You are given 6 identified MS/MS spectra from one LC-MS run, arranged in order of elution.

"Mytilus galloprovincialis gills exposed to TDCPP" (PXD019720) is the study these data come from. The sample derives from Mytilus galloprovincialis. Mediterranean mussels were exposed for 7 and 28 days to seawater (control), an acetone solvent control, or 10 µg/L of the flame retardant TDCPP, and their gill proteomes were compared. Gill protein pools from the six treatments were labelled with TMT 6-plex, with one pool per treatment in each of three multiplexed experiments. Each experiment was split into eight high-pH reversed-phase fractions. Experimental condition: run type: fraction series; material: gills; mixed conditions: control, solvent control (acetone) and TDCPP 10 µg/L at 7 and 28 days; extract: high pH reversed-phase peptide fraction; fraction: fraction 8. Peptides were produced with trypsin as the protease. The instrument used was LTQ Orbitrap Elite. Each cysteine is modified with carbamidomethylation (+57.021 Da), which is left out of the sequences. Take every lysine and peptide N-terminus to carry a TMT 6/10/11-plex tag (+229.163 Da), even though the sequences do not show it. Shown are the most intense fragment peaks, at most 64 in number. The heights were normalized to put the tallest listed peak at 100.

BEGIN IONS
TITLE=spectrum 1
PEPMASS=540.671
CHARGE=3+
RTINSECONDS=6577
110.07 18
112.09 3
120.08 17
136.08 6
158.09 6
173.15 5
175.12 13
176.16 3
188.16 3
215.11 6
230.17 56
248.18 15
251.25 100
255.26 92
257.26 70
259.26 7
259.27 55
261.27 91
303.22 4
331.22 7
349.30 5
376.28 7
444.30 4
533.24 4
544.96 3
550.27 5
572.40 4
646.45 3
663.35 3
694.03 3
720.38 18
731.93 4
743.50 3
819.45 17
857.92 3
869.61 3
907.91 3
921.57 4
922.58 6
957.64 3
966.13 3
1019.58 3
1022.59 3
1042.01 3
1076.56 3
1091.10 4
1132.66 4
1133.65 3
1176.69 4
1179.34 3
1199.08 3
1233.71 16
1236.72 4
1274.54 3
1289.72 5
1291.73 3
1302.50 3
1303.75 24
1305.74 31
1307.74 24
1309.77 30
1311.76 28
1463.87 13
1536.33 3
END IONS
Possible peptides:
* TLKVGINGFGR 0.90
Cleavages seen: 7 of 10
Precursor neutral mass: 1618.991 Da
Fragment matches: 175.12 is y_1, 550.27 is y_5, 663.35 is y_6, 720.38 is y_7, 819.45 is y_8, 1176.69 is y_9, 331.22 is b_1, 444.30 is b_2, 957.64 is b_5, 158.09 is y_1-NH3, 215.11 is y_2-NH3, 533.24 is y_5-NH3, 303.22 is a_1, 112.09 is immonium R-NH3, 120.08 is immonium F, 230.17 is tag ion

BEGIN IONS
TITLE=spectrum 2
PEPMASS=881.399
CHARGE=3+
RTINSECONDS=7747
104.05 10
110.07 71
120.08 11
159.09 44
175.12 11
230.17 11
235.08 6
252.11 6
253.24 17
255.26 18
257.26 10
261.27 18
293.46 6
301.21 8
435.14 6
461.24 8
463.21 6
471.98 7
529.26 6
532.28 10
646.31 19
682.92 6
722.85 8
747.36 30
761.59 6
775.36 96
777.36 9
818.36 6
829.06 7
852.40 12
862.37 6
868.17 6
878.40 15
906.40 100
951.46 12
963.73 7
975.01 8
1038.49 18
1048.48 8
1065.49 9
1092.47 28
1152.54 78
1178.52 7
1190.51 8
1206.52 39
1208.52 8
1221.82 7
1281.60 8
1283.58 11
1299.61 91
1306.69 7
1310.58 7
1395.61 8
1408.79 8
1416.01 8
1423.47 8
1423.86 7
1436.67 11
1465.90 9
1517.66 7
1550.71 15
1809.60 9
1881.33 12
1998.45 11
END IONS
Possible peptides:
* ACANEMWNHFNSVNNSFNTR 0.99
Cleavages seen: 14 of 19
Precursor neutral mass: 2641.175 Da
Fragment matches: 175.12 is y_1, 852.40 is y_7, 951.46 is y_8, 1038.49 is y_9, 1152.54 is y_10, 1299.61 is y_11, 1436.67 is y_12, 1550.71 is y_13, 301.21 is b_1, 461.24 is b_2, 532.28 is b_3, 646.31 is b_4, 775.36 is b_5, 906.40 is b_6, 1092.47 is b_7, 1206.52 is b_8, 1281.60 is y_11-H2O, 747.36 is a_5, 878.40 is a_6, 1178.52 is a_8, 252.11 is int(NH), 104.05 is immonium M, 110.07 is immonium H, 120.08 is immonium F, 159.09 is immonium W, 230.17 is tag ion

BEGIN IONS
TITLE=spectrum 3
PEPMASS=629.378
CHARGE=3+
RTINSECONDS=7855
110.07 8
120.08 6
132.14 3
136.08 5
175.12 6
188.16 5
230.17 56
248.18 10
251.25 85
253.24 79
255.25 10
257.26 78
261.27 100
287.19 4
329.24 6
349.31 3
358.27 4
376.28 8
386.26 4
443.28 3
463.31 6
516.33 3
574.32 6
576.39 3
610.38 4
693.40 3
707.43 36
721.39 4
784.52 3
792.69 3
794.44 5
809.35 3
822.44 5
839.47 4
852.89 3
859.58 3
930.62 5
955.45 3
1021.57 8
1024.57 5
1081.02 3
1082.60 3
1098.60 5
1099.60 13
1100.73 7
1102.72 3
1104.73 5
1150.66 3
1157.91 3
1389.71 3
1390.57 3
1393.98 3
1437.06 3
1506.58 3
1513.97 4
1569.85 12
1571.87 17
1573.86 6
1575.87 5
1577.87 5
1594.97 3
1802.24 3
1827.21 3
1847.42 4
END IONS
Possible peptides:
* GVGMFTKPFSK 0.90
Cleavages seen: 10 of 10
Precursor neutral mass: 1885.112 Da
Fragment matches: 376.28 is y_1, 463.31 is y_2, 610.38 is y_3, 707.43 is y_4, 287.19 is b_1, 386.26 is b_2, 443.28 is b_3, 574.32 is b_4, 721.39 is b_5, 822.44 is b_6, 358.27 is a_2, 693.40 is a_5, 794.44 is a_6, 120.08 is immonium F, 230.17 is tag ion

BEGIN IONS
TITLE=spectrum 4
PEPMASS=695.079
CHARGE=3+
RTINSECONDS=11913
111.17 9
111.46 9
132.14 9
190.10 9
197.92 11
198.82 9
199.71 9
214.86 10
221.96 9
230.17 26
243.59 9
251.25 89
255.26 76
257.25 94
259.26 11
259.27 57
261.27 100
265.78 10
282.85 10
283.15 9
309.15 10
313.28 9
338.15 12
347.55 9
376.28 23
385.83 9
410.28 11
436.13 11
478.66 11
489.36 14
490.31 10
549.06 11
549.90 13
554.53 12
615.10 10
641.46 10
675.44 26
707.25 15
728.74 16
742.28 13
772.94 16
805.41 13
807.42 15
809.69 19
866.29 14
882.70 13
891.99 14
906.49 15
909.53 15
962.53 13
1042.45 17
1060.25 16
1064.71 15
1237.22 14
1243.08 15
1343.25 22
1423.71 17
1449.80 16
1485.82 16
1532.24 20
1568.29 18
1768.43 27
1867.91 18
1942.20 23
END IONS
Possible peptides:
* EMKDVLSFWLK 0.90
Cleavages seen: 5 of 10
Precursor neutral mass: 2082.215 Da
Fragment matches: 376.28 is y_1, 489.36 is y_2, 675.44 is y_3, 909.53 is y_5, 962.53 is b_4, 230.17 is tag ion

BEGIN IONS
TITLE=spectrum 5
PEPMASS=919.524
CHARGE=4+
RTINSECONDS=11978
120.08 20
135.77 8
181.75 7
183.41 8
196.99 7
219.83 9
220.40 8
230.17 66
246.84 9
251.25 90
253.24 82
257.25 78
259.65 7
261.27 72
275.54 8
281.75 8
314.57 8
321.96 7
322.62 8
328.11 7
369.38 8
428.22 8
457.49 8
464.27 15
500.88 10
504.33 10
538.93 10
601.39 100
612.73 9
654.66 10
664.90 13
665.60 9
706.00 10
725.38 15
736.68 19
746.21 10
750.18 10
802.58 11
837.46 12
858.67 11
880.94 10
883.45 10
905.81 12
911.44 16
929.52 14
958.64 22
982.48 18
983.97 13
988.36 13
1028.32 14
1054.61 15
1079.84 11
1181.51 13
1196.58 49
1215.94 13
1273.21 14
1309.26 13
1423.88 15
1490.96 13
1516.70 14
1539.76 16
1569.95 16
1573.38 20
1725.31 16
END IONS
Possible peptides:
* YANFGEAVDKPDGLAVFGFFIKPGAK 0.90
Cleavages seen: 9 of 25
Precursor neutral mass: 3674.067 Da
Fragment matches: 504.33 is y_3, 601.39 is y_4, 958.64 is y_5, 1569.95 is y_10, 464.27 is b_2, 725.38 is b_4, 911.44 is b_6, 982.48 is b_7, 1196.58 is b_9, 883.45 is a_6, 120.08 is immonium F, 230.17 is tag ion

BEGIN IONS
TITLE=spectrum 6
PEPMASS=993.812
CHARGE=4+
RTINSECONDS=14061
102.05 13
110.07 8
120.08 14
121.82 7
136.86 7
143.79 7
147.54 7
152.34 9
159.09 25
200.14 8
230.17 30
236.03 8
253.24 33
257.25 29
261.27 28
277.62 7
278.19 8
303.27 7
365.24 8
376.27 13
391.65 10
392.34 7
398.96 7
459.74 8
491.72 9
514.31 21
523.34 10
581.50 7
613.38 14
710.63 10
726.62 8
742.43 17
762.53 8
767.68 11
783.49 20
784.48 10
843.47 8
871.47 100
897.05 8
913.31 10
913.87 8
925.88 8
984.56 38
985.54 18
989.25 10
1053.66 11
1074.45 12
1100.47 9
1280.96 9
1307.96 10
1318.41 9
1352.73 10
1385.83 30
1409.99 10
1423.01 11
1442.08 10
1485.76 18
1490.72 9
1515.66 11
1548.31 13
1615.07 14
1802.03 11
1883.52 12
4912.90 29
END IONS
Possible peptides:
* GVQVEEIWSLDPDSFANLKPVHGLVFLFK 0.90
Cleavages seen: 10 of 28
Precursor neutral mass: 3971.219 Da
Fragment matches: 376.27 is y_1, 523.34 is y_2, 783.49 is y_4, 1385.83 is y_10, 514.31 is b_3, 613.38 is b_4, 742.43 is b_5, 871.47 is b_6, 984.56 is b_7, 1485.76 is b_11, 1352.73 is b_10-H2O, 843.47 is a_6, 102.05 is immonium E, 110.07 is immonium H, 120.08 is immonium F, 159.09 is immonium W, 230.17 is tag ion